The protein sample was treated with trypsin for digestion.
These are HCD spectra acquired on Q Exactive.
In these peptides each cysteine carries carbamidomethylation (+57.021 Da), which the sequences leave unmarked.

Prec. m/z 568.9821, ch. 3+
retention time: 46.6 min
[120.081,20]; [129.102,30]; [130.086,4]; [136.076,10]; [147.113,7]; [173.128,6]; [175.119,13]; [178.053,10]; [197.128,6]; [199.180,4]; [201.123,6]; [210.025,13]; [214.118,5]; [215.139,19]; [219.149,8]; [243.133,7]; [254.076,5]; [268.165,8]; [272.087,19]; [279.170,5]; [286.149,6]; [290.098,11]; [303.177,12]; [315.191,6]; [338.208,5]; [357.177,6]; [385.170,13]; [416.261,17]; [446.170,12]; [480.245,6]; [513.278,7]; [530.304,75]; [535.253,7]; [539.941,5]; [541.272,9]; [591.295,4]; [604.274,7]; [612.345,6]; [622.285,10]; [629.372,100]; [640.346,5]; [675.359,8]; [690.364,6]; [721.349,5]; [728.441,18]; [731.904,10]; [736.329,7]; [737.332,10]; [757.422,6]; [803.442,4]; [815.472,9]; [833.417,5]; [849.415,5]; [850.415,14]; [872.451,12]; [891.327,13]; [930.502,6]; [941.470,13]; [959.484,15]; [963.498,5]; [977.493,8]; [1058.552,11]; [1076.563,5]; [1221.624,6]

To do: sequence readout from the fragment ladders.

A precursor at m/z 568.9821 with charge 3+ means a neutral mass of 1703.924 Da.

y series, C-terminal end first, starting from the mass of water plus a proton (19.018):
y1 175.119: +156.101 = R
y2 303.177: +128.058 = Q
y3 416.261: +113.084 = L/I
y4 530.304: +114.043 = N
y5 629.372: +99.068 = V
y6 728.441: +99.069 = V
y7 815.472: +87.031 = S
y8 930.502: +115.030 = D
y9 1058.552: +128.050 = Q
y10 1221.624: +163.072 = Y
Last y ion to MH+: 483.31 = an open gap

b series (read from the N-terminus; start 1.007, a proton):
b2 243.133: +242.126 = maybe E + L/I, or K + N; order not shown
b ion 977.493: +734.360 = an open gap
b ion 1076.563: +99.070 = V

Between the cleavages of b 243.133 and y 1221.624, by the precursor mass: 241.18 = maybe K + L/I; order not shown

Reading, N- to C-terminus: (242.126 Da)(241.18 Da)YQDSVVNLQR (unresolved stretches are given as masses). Any L could be I.

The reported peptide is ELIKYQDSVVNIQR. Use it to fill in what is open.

The gap of 242.126 is EL, calculated 242.127.
The gap of 241.18 is IK, calculated 241.179.
Its calculated mass is 1703.921 Da, and the precursor gives 1703.924.

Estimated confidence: almost certain, 99%
Fragment assignments: 136.076 imm. Y, 175.119 y1+, 214.118 int. VN, 215.139 a2+, 243.133 b2+, 286.149 y2-NH3+, 303.177 y2+, 315.191 y5++, 338.208 b3-H2O+, 416.261 y3+, 480.245 b8-H2O++, 513.278 y4-NH3+, 530.304 y4+, 535.253 int. KYQD, 612.345 y5-NH3+, 629.372 y5+, 675.359 y11++, 728.441 y6+, 731.904 y12++, 757.422 b6-H2O+, 815.472 y7+, 872.451 b7-H2O+, 930.502 y8+, 959.484 b8-H2O+, 977.493 b8+, 1058.552 y9+, 1076.563 b9+, 1221.624 y10+